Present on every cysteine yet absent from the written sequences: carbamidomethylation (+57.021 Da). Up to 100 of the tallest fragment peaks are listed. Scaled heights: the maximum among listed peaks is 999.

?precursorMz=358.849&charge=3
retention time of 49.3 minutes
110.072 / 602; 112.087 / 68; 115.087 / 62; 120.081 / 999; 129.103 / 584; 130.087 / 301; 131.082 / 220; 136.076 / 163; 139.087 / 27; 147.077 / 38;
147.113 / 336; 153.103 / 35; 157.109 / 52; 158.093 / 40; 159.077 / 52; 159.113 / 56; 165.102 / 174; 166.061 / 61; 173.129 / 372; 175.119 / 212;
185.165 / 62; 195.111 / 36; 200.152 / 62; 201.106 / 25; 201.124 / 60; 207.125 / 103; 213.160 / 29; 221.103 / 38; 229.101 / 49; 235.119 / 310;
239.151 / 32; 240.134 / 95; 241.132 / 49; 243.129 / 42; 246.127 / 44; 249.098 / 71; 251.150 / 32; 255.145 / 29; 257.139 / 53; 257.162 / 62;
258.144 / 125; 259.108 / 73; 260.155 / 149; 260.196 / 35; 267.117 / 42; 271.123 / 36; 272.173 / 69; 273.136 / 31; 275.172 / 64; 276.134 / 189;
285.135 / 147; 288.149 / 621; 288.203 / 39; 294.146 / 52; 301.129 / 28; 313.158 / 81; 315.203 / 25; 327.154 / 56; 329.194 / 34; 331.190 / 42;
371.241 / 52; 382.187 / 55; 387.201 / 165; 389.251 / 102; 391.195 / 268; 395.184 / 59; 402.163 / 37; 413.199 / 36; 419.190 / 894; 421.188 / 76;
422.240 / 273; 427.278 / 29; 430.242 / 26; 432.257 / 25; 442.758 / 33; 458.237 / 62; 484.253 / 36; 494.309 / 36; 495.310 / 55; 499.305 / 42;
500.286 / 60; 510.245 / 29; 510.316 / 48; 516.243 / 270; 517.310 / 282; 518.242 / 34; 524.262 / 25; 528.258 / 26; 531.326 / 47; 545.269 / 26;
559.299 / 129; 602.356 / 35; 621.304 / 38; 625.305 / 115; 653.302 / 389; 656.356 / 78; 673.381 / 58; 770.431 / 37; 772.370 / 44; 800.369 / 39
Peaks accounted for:
immonium H	110.072
immonium R-17	112.087
immonium F	120.081
y1-18	129.103
y1-17	130.087
y1	147.113
MP-28 internal	201.106
PH-28 internal	207.125
MP internal	229.101
PH internal	235.119
HF-28 internal	257.139
y2-18	257.162
y2-17	258.144
a2	260.155
b2-17	271.123
y2	275.172
FQ internal	276.134
HF internal	285.135
b2	288.149
b5^2+	327.154
PHF internal	382.187
a3	391.195
b3-17	402.163
b3	419.190
y3	422.240
PHFQ internal	510.245
b4	516.243
y4	559.299
a5	625.305
b5	653.302
y5	656.356
a6	772.370
b6	800.369
Peptide call: RMMPHFQK (secure)
Modifications: none
Calculated mass: 1073.5263 Da
Protein match: Protein disulfide-isomerase A5 (PDIA5, Q14554)
Protein's organism: Homo sapiens
Precursor neutral mass: 1073.525 Da
Order not shown by the fragments: R1-M2

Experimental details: This one is from Homo sapiens. Conditions of this sample: strain: HEK293T; material: cells; method: Q Exactive, data-dependent MS/MS. Enzymatic digestion was performed using trypsin. Fragmentation technique: HCD.